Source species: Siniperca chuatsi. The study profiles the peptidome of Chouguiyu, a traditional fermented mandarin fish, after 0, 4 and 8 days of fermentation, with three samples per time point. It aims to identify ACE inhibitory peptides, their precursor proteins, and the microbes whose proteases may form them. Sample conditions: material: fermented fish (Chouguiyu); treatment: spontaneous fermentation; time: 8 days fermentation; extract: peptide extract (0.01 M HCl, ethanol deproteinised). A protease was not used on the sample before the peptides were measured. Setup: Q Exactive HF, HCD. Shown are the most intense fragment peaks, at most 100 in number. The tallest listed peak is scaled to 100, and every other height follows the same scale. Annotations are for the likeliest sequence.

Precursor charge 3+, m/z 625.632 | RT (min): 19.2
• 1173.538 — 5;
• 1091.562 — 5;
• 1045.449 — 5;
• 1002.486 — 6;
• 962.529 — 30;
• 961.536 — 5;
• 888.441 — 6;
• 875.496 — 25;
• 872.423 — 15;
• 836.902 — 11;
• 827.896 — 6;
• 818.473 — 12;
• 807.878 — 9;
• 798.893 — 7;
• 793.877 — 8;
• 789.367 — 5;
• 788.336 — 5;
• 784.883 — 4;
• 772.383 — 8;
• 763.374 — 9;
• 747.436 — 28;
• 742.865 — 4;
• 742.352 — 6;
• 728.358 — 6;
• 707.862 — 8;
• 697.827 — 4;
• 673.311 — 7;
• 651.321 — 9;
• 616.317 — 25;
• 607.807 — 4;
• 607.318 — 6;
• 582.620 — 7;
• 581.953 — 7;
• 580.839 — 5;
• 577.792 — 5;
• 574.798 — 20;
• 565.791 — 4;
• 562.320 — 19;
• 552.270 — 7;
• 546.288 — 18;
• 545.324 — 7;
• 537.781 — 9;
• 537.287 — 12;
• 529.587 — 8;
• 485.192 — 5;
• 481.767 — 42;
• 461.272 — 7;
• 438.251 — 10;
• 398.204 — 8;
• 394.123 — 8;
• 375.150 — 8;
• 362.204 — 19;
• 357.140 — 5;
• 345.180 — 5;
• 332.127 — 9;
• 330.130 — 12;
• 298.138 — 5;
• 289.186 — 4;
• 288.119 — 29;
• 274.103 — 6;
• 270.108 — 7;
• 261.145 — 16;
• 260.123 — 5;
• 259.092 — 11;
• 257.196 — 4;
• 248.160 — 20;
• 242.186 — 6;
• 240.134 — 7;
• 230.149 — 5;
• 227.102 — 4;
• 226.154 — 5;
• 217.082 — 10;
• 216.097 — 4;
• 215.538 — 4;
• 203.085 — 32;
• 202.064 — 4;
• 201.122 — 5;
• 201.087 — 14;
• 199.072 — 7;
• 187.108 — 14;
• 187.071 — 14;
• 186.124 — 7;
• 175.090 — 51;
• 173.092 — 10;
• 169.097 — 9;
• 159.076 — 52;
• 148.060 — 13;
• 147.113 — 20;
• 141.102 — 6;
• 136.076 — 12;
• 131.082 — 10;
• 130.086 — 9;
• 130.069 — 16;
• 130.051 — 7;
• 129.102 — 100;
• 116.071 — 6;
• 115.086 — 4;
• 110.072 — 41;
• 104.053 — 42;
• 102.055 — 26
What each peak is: a(2) at 175.09, immonium M at 104.05, immonium H at 110.07, b(2) at 203.09, immonium E at 102.06, y(2) at 261.15, y(15)++ at 872.42, y(1) at 148.06, internal AEE at 330.13, y(14)++ at 836.90, y(11)++ at 651.32, b(3) at 332.13, y(13)-H2O++ at 763.37, b(14)++ at 807.88, y(3) at 398.20, y(13)++ at 772.38, y(12)++ at 707.86, y(6) at 673.31, y(15)+++ at 581.95, y(1)-H2O at 130.05, y(14)-H2O++ at 827.90, y(10) at 1173.54, y(7) at 788.34, y(9) at 1045.45
Candidates, best first:
1) MAEELKKEQDTSSHLE: 0.99
Mods: none | Elemental formula: C77H127N21O31S | Theoretical neutral mass: 1873.8728 Da | Intensity explained: 29% | Bond coverage: 12 of 15 | Residues whose order the peaks leave open: E8-Q9, T11-S13